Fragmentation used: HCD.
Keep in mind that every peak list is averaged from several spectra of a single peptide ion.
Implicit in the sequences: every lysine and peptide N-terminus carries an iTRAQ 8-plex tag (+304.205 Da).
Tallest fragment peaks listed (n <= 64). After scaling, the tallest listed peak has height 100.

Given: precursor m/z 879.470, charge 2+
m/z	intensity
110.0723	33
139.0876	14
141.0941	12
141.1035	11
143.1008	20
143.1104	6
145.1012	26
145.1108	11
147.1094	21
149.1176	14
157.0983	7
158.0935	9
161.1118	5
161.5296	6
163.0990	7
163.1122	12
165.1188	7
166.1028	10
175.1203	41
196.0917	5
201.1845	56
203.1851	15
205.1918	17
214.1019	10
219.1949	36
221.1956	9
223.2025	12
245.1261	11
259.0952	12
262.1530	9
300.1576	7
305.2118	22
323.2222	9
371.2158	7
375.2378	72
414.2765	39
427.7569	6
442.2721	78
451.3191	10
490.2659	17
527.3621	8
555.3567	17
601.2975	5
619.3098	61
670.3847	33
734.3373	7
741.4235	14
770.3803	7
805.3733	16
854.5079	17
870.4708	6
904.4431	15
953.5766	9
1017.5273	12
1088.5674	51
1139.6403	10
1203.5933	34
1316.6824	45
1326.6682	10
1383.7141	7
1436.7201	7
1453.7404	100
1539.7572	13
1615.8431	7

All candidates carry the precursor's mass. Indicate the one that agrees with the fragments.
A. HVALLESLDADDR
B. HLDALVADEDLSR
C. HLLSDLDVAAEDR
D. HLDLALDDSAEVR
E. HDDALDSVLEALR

HLDALVADEDLSR, candidate B. In terms of matched b and y ions, the counts are 3 for A, 20 for B, 7 for C, 9 for D and 3 for E.

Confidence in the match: 0.99
Annotated peaks: 442.2721 -> b(1) | 375.2378 -> y(3) | 619.3098 -> y(5) | 1088.5674 -> y(10) | 1316.6824 -> y(12) | 175.1203 -> y(1) | 414.2765 -> a(1) | 1203.5933 -> y(11) | 670.3847 -> b(3) | 110.0723 -> immonium H | 305.2118 -> cleaved tag | 555.3567 -> b(2) | 854.5079 -> b(5) | 490.2659 -> y(4) | 805.3733 -> y(7) | 904.4431 -> y(8) | 741.4235 -> b(4) | 1017.5273 -> y(9) | 245.1261 -> y(2)-NH3 | 1139.6403 -> b(8) | 158.0935 -> y(1)-NH3 | 262.1530 -> y(2) | 953.5766 -> b(6) | 527.3621 -> a(2) | 1383.7141 -> b(10) | 734.3373 -> y(6) | 300.1576 -> int(LDA) | 870.4708 -> p-H2O++ | 601.2975 -> y(5)-H2O